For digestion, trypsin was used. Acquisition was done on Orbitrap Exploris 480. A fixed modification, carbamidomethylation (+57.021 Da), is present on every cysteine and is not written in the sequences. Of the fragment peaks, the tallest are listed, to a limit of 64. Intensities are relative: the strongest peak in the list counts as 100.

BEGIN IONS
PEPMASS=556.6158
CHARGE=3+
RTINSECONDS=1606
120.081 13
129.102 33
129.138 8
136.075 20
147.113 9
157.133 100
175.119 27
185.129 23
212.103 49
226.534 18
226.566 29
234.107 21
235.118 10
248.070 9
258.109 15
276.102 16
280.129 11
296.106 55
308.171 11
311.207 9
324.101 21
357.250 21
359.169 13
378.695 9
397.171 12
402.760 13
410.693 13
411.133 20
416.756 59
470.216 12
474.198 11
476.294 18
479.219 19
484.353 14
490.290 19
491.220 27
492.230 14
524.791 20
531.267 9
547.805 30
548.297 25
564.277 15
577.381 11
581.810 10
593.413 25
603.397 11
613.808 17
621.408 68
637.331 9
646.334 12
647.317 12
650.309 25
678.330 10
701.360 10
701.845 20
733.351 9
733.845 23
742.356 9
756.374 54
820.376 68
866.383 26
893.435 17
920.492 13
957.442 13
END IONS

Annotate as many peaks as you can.
a2 (157.133) | y6 (820.376) | y6-CH4SO (756.374) | y1 (175.119) | y12-NH3²⁺ (733.845) | b2 (185.129) | Imm-Y (136.075) | y7²⁺ (479.219) | y7-CH4SO (893.435) | y10²⁺ (613.808) | y9²⁺ (564.277) | y6²⁺ (410.693) | y7 (957.442) | y7-H2O²⁺ (470.216) | y11-CH4SO²⁺ (646.334) | int GIH (308.171) | y10-CH4SO²⁺ (581.810) | y11²⁺ (678.330) | y12-H2O²⁺ (733.351) | y12²⁺ (742.356) | y6-CH4SO²⁺ (378.695)

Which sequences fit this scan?
ALQEVGIHPTHM(+15.99)YR
Confidence: 99%

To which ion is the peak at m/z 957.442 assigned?
The signal at m/z 957.442 corresponds to y7, namely the last 7 residues (HPTHMYR), charge 1+.

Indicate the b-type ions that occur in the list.
b2.